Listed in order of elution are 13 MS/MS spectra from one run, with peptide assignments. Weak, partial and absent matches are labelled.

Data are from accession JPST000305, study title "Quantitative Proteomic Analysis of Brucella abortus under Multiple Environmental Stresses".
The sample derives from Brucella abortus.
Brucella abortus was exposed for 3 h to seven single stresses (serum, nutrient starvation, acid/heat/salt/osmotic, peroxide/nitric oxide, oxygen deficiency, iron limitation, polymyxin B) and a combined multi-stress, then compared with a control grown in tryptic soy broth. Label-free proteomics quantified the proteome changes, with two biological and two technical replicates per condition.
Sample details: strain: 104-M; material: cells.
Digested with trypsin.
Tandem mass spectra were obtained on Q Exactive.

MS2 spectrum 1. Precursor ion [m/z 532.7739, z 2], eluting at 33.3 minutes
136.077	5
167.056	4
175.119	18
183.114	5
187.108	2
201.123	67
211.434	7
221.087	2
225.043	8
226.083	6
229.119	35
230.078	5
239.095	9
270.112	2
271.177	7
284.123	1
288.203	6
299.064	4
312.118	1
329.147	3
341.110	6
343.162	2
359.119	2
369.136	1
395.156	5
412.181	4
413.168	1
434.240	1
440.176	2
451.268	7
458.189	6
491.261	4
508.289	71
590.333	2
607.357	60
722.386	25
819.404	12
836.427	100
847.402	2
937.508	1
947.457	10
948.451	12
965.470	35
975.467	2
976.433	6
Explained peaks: 175.12 -> y1 +R; 288.20 -> y2 +L; 451.27 -> y3 +Y; 508.29 -> y4 +G; 607.36 -> y5 +V; 722.39 -> y6 +D; 836.43 -> y7 +N; 965.47 -> y8 +E; 229.12 -> b2 +VE; 343.16 -> b3 +N; 458.19 -> b4 +D; 271.18 -> y2-17; 434.24 -> y3-17; 491.26 -> y4-17; 590.33 -> y5-17; 819.40 -> y7-17; 947.46 -> y8-18; 948.45 -> y8-17; 440.18 -> b4-18; 201.12 -> a2; 230.08 -> int ND; 329.15 -> int NDV; 341.11 -> int END-18; 359.12 -> int END; 136.08 -> immonium Y
Peptide call: VENDVGYLR
Estimated confidence: very strong, 99%
Lower-ranked matches: none close
Molecular formula: C46H73N13O16
Theoretical neutral mass: 1063.5298 Da
Species: Brucella abortus
Order not fixed by the main ion series: none

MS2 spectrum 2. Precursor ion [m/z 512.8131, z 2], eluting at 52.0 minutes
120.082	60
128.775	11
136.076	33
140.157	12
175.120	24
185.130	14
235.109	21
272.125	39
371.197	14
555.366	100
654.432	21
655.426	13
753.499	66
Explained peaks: 175.12 -> y1 +R; 555.37 -> y5; 654.43 -> y6 +V; 753.50 -> y7 +V; 272.13 -> b3 +DGV; 371.20 -> b4 +V; 185.13 -> int AL
Peptide call: DGVVVPALVR
Estimated confidence: strong, 90%
Lower-ranked matches: none close
Molecular formula: C46H81N13O13
Theoretical neutral mass: 1023.6077 Da
Species: Brucella abortus
Order not fixed by the main ion series: D1-V3, P6-V9

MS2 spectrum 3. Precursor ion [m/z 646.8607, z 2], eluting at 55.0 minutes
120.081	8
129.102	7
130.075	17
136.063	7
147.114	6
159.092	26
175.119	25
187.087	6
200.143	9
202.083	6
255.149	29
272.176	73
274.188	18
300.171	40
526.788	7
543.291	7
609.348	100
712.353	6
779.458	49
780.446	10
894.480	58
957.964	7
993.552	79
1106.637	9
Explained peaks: 175.12 -> y1 +R; 609.35 -> y5; 779.46 -> y7 +GI; 894.48 -> y8 +D; 993.55 -> y9 +V; 1106.64 -> y10 +L; 300.17 -> b2 +WL; 272.18 -> a2; 159.09 -> immonium W
Peptide call: WLVDGIPHSLR
Estimated confidence: very strong, 99%
Lower-ranked matches: none close
Molecular formula: C60H93N17O15
Theoretical neutral mass: 1291.7037 Da
Species: Brucella abortus
Order not fixed by the main ion series: G5-I6, P7-L10

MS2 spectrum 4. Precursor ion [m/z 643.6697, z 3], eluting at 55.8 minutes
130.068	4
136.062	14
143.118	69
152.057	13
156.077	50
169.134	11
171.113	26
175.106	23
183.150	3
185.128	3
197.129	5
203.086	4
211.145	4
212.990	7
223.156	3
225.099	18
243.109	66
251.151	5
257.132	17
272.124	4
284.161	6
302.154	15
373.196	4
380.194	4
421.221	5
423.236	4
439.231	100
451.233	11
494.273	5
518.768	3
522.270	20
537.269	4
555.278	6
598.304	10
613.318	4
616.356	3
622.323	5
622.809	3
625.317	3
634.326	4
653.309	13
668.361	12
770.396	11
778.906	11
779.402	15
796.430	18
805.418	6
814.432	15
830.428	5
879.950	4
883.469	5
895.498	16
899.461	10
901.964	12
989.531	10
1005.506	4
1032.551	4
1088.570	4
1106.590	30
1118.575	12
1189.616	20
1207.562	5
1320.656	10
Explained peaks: 156.08 -> y1 +H; 243.11 -> y2 +S; 439.23 -> y4 +PV; 1106.59 -> y11; 622.32 -> y12^2 +H; 778.91 -> y15^2 +AEI; 814.43 -> y16^2 +A; 879.95 -> y17^2 +M; 171.11 -> b2 +GL; 302.15 -> b3 +M; 373.20 -> b4 +A; 225.10 -> y2-18; 421.22 -> y4-18; 1088.57 -> y11-18; 613.32 -> y12-18^2; 143.12 -> a2; 169.13 -> int PV-28; 183.15 -> int IP-28; 185.13 -> int AI; 197.13 -> int PV; 203.09 -> int MA; 211.15 -> int IP; 223.16 -> int IH-28; 251.15 -> int IH; 272.12 -> int AAE; 284.16 -> int PVS; 380.19 -> int EIH; 451.23 -> int AEIH; 555.28 -> int PDIGTA; 779.40 -> y15^2 13C
Peptide call: GLMAAEIHPDIGTAIPVSH
Estimated confidence: strong, 90%
Lower-ranked matches: none close
Molecular formula: C85H137N23O26S
Theoretical neutral mass: 1927.9826 Da
Species: Brucella abortus
Order not fixed by the main ion series: G1-L2, A5-I7, P9-I15, P16-V17

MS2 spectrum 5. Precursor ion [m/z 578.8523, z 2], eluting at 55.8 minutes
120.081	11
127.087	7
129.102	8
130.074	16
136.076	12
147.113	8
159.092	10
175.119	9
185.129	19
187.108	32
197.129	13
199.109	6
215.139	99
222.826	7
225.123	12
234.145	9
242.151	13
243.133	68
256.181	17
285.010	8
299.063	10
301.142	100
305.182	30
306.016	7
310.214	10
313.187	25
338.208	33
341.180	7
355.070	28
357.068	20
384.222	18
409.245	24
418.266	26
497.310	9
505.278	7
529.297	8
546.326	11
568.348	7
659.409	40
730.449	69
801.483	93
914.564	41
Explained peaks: 147.11 -> y1 +K; 234.15 -> y2 +S; 305.18 -> y3 +A; 418.27 -> y4 +I; 546.33 -> y5 +Q; 659.41 -> y6 +L; 730.45 -> y7 +A; 801.48 -> y8 +A; 914.56 -> y9 +I; 243.13 -> b2 +EL; 129.10 -> y1-18; 529.30 -> y5-17; 225.12 -> b2-18; 338.21 -> b3-18; 409.25 -> b4-18; 215.14 -> a2; 185.13 -> int IA; 242.15 -> int LQ; 313.19 -> int ALQ; 384.22 -> int AALQ
Peptide call: ELIAALQIASK
Estimated confidence: very strong, 99%
Lower-ranked matches: none close
Molecular formula: C52H93N13O16
Theoretical neutral mass: 1155.6863 Da
Species: Brucella abortus
Order not fixed by the main ion series: E1-L2

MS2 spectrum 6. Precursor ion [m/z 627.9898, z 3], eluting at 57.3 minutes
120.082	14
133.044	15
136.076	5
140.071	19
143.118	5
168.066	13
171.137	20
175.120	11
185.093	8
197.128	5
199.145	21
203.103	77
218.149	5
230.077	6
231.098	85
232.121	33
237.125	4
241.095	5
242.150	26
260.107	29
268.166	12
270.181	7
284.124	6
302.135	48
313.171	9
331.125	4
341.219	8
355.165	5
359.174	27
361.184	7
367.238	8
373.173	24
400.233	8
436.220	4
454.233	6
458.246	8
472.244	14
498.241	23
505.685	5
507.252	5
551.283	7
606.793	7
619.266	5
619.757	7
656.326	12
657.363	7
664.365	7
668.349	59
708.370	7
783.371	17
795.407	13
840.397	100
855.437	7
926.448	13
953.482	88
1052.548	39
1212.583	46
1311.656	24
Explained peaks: 175.12 -> y1 +R; 361.18 -> y3 +EG; 498.24 -> y4 +H; 668.35 -> y6 +GI; 783.37 -> y7 +D; 840.40 -> y8 +G; 953.48 -> y9 +I; 1052.55 -> y10 +V; 1212.58 -> y11 +C(cam); 606.79 -> y11^2; 1311.66 -> y12 +V; 656.33 -> y12^2; 231.10 -> b2 +TE; 302.14 -> b3 +A; 373.17 -> b4 +A; 472.24 -> b5 +V; 284.12 -> b3-18; 355.17 -> b4-18; 454.23 -> b5-18; 203.10 -> a2; 199.15 -> int VV; 242.15 -> int AAV; 260.11 -> int VC(cam); 270.18 -> int AVV; 341.22 -> int AAVV; 359.17 -> int VVC(cam); 458.25 -> int VVVC(cam); 133.04 -> immonium C(cam)
Peptide call: TEAAVVVC(cam)VIGDGIHEGR
Estimated confidence: very strong, 99%
Lower-ranked matches: none close
Molecular formula: C79H132N24O27S
Theoretical neutral mass: 1880.9414 Da
Species: Brucella abortus
Order not fixed by the main ion series: T1-E2, G13-I14, E16-G17
Probable co-eluting peptide: DNTMMLFADAK [z=2] - 218.15 -> y2; 230.08 -> b2; 331.13 -> b3; 551.28 -> y5; 664.37 -> y6; 795.41 -> y7; 926.45 -> y8

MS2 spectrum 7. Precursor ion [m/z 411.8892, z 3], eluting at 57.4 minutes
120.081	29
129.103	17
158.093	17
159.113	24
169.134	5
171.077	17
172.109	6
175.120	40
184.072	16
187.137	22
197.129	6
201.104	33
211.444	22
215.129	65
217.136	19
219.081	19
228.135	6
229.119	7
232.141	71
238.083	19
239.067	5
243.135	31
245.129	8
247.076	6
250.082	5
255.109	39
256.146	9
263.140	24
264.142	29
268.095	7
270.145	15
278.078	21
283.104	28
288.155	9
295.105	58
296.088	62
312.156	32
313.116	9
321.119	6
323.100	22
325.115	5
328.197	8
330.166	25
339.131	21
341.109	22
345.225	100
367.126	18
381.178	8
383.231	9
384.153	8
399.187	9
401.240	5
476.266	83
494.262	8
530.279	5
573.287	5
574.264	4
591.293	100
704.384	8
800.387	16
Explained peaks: 175.12 -> y1 +R; 232.14 -> y2 +G; 345.23 -> y3 +L; 476.27 -> y4 +M; 591.29 -> y5 +D; 704.38 -> y6 +L; 243.14 -> b2 +LE; 330.17 -> b3 +S; 530.28 -> b5 +VT; 158.09 -> y1-17; 328.20 -> y3-17; 573.29 -> y5-18; 574.26 -> y5-17; 312.16 -> b3-18; 270.15 -> int SVT-18; 288.16 -> int SVT; 401.24 -> int SVTL
Peptide call: LESVTLDMLGR
Estimated confidence: very strong, 99%
Lower-ranked matches: none close
Molecular formula: C52H92N14O18S
Theoretical neutral mass: 1232.6435 Da
Species: Brucella abortus
Order not fixed by the main ion series: L1-E2, V4-T5

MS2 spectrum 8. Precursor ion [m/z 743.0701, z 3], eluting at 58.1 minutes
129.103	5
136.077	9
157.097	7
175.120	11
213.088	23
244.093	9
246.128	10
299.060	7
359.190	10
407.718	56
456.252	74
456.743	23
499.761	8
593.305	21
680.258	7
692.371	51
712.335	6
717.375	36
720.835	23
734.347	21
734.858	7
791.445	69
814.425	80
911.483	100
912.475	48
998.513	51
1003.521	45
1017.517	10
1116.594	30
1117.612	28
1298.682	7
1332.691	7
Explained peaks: 175.12 -> y1 +R; 717.38 -> y6; 359.19 -> y6^2; 814.43 -> y7 +P; 407.72 -> y7^2; 911.48 -> y8 +P; 998.51 -> y9 +S; 499.76 -> y9^2; 593.31 -> b6; 692.37 -> b7 +V; 791.45 -> b8 +V; 1003.52 -> b10 +PD; 1116.59 -> b11 +L; 129.10 -> int VG-28; 157.10 -> int VG; 213.09 -> int PD
Peptide call: VVGAHEVVPDLLSPPPAC(cam)LTR
Estimated confidence: very strong, 99%
Lower-ranked matches: none close
Molecular formula: C99H163N27O29S
Theoretical neutral mass: 2226.1831 Da
Species: Brucella abortus
Order not fixed by the main ion series: V1-E6, P9-D10, P16-T20

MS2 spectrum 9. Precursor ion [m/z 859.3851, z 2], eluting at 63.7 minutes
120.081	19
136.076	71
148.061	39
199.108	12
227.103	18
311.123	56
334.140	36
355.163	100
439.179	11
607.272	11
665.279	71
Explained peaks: 148.06 -> y1 +E; 311.12 -> y2 +Y; 439.18 -> y3 +Q; 665.28 -> y5 +PE; 334.14 -> b3 +FAD; 199.11 -> int PE-28; 227.10 -> int PE; 355.16 -> int PEQ; 120.08 -> immonium F; 136.08 -> immonium Y
Peptide call: FADLADGSYLPEQYE
Estimated confidence: strong, 90%
Lower-ranked matches: none close
Molecular formula: C78H108N16O28
Theoretical neutral mass: 1716.7519 Da
Species: Brucella abortus
Order not fixed by the main ion series: F1-D3, L4-L10, P11-E12

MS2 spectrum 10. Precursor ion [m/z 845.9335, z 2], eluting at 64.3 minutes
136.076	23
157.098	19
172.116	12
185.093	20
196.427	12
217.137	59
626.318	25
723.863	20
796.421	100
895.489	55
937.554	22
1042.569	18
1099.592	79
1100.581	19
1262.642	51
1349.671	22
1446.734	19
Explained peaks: 626.32 -> y5; 796.42 -> y7 +GL; 895.49 -> y8 +V; 1042.57 -> y9 +F; 1099.59 -> y10 +G; 1262.64 -> y11 +Y; 1349.67 -> y12 +S; 1446.73 -> y13 +P; 723.86 -> y13^2; 217.14 -> a2; 157.10 -> int VG; 185.09 -> int PS; 136.08 -> immonium Y
Peptide call: MLPSYGFVGLTNYTK
Estimated confidence: very strong, 99%
Lower-ranked matches: none close
Molecular formula: C79H119N17O22S
Theoretical neutral mass: 1689.8436 Da
Species: Brucella abortus
Order not fixed by the main ion series: M1-L2, G9-L10, T11-K15

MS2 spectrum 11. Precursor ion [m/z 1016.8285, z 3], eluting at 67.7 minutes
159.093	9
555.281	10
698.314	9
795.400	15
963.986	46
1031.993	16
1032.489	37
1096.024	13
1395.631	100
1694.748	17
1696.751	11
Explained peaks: 795.40 -> y6; 1395.63 -> y12; 698.31 -> y12^2; 1031.99 -> y19^2; 1096.02 -> y21^2 +GA; 555.28 -> int PATVGE; 159.09 -> immonium W; 1032.49 -> y19^2 13C
Peptide call: ALTWDGTIGAPATVGEIPADMADKAEEYR
Estimated confidence: weak, 60%
Lower-ranked matches: none close

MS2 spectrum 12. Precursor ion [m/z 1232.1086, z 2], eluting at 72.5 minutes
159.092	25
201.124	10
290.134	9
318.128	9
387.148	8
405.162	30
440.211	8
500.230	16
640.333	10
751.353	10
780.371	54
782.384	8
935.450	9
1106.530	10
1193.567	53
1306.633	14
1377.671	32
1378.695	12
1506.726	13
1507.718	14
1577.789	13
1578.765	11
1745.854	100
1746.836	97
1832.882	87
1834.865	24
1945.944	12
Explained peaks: 751.35 -> y6; 935.45 -> y8 +AL; 1106.53 -> y10 +GN; 1193.57 -> y11 +S; 1306.63 -> y12 +I; 1377.67 -> y13 +A; 1506.73 -> y14 +E; 1577.79 -> y15 +A; 1745.85 -> y17 +PA; 1832.88 -> y18 +S; 1945.94 -> y19 +I; 318.13 -> b2 +WM; 405.16 -> b3 +S; 780.37 -> y15-18^2; 387.15 -> b3-18; 500.23 -> b4-18; 290.13 -> a2; 201.12 -> int SL; 159.09 -> immonium W; 1507.72 -> y14 13C
Peptide call: WMSLISPAAEAISGNALMTQSER
Estimated confidence: very strong, 99%
Lower-ranked matches: none close
Molecular formula: C105H171N29O35S2
Theoretical neutral mass: 2462.1934 Da
Species: Brucella abortus
Order not fixed by the main ion series: W1-M2, P7-A8, G14-N15, A16-L17, M18-R23

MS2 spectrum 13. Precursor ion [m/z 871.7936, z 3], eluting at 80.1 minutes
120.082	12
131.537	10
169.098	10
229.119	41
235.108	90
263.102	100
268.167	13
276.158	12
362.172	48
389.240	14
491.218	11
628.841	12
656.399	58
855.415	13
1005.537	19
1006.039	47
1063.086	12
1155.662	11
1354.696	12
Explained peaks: 276.16 -> y2 +EK; 389.24 -> y3 +L; 656.40 -> y6 +PAV; 1155.66 -> y10; 1005.54 -> y17^2; 263.10 -> b2 +DF; 362.17 -> b3 +V; 491.22 -> b4 +E; 235.11 -> a2; 169.10 -> int PA; 229.12 -> int VE; 268.17 -> int VPA; 120.08 -> immonium F
Peptide call: DFVELPSQLYEHWLTVPAVLEK
Estimated confidence: strong, 90%
Lower-ranked matches: none close
Molecular formula: C124H185N27O35
Theoretical neutral mass: 2612.3526 Da
Species: Brucella abortus
Order not fixed by the main ion series: D1-F2, P6-H12, W13-V16, P17-V19, E21-K22